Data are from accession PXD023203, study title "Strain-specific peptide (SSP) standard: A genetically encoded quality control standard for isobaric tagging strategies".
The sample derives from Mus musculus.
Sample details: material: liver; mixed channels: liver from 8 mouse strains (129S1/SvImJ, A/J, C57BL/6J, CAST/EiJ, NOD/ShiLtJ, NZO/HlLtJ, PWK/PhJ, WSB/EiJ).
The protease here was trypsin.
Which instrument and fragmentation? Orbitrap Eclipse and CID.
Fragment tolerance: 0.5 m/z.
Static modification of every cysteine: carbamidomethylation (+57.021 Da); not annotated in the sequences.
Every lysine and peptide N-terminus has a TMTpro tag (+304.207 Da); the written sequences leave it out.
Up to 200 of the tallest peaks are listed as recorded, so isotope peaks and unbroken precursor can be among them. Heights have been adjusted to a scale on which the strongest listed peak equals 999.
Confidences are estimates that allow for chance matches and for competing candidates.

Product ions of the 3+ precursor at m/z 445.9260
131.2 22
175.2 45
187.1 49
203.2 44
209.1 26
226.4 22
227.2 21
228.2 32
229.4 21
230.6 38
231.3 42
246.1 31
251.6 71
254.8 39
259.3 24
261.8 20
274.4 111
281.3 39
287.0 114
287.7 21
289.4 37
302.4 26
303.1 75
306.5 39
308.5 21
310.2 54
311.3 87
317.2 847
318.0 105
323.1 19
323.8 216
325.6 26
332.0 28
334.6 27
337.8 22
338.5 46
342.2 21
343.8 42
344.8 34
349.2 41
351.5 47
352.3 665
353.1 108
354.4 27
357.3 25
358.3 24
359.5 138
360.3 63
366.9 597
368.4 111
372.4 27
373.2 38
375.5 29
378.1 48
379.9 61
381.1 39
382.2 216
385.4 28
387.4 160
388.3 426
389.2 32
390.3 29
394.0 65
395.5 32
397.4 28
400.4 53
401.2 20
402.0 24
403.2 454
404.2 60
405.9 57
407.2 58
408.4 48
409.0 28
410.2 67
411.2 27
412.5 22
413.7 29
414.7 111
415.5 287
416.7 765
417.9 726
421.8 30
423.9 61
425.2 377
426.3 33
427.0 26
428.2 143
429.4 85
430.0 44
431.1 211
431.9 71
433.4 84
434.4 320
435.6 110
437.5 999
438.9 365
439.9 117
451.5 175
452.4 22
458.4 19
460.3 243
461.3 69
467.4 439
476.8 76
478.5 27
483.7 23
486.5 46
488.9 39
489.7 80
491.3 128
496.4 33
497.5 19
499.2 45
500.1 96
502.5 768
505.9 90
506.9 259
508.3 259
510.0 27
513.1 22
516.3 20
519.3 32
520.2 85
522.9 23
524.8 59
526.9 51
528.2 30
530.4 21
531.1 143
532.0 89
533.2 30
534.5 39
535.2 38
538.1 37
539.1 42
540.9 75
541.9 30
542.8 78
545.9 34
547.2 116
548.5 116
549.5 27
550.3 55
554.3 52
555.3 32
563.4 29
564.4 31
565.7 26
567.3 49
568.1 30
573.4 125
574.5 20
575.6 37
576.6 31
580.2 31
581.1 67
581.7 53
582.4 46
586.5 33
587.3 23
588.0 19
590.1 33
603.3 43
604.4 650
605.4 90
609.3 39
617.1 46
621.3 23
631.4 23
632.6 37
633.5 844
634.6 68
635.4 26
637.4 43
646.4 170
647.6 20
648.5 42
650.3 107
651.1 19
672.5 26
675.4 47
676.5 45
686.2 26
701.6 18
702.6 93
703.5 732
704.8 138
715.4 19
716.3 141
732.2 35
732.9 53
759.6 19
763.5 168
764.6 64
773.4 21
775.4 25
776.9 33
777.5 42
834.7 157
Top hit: EGLVMVEVR (confidence 99%)
Molecular formula: C52[13C]7H103N13[15N]2O17S | Calculated mass: 1334.7553 Da | Precursor error: +0.7 ppm | Intensity explained: 33% | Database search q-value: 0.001 | Protein match: Staphylococcal nuclease domain-containing protein 1 (Snd1, Q78PY7) | Location: 858-866 | Taxon: Mus musculus
Annotated peaks:
274.4 y2
403.2 y3
502.5 y4
633.5 y5
317.2 y5++
366.9 y6++
434.4 b1
491.3 b2
604.4 b3
703.5 b4
352.3 b4++
834.7 b5
467.4 b6++
404.2 y3 M+1
605.4 b3 M+1
634.6 y5 M+1